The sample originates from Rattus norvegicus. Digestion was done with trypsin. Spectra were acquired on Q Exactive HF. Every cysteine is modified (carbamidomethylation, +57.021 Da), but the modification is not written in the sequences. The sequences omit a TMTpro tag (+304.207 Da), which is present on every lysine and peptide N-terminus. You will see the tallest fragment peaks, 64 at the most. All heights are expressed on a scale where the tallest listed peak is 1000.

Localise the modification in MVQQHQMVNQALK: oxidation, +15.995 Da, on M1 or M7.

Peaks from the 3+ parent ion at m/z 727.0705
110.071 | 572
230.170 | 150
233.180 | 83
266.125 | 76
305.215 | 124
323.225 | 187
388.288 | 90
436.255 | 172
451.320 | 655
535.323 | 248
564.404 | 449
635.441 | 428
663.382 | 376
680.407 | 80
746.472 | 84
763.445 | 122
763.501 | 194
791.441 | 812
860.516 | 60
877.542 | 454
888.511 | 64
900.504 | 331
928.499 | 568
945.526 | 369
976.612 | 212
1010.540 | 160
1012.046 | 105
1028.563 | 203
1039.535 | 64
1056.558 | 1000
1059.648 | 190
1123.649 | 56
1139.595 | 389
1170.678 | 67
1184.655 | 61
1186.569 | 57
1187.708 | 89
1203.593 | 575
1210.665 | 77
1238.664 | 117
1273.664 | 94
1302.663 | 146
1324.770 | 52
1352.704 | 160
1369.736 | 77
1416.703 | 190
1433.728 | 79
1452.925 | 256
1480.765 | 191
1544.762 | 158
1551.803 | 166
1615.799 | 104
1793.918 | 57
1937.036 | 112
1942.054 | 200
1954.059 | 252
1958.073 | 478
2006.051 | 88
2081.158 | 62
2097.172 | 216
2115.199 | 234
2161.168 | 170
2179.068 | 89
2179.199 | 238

A modification at M7 accounts for b4 at 791.441, b5 at 928.499 and b6 at 1056.558, whereas one at M1 does not. With the modification at M7, the peptide reads MVQQHQM[+15.9949]VNQALK.

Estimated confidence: 0.99
Matched peaks: {"H immonium": 110.071, "QH internal": 266.125, "tag ion": 305.215, "b1": 436.255, "y1": 451.320, "b2": 535.323, "y2": 564.404, "y3": 635.441, "b3": 663.382, "y4-NH3": 746.472, "a4": 763.445, "y4": 763.501, "b4": 791.441, "y5-NH3": 860.516, "y5": 877.542, "a5": 900.504, "b5": 928.499, "y6": 976.612, "a6": 1028.563, "b6-NH3": 1039.535, "b6": 1056.558, "y7-CH4SO": 1059.648, "y7": 1123.649, "b7-CH4SO": 1139.595, "b7-NH3": 1186.569, "y8-CH4SO": 1187.708, "b7": 1203.593, "b8-CH4SO": 1238.664, "b8": 1302.663, "y9-CH4SO": 1324.770, "b9-CH4SO": 1352.704, "b9": 1416.703, "b10-CH4SO": 1480.765, "b10": 1544.762, "b11-CH4SO": 1551.803, "b11": 1615.799, "precursor": 2179.199}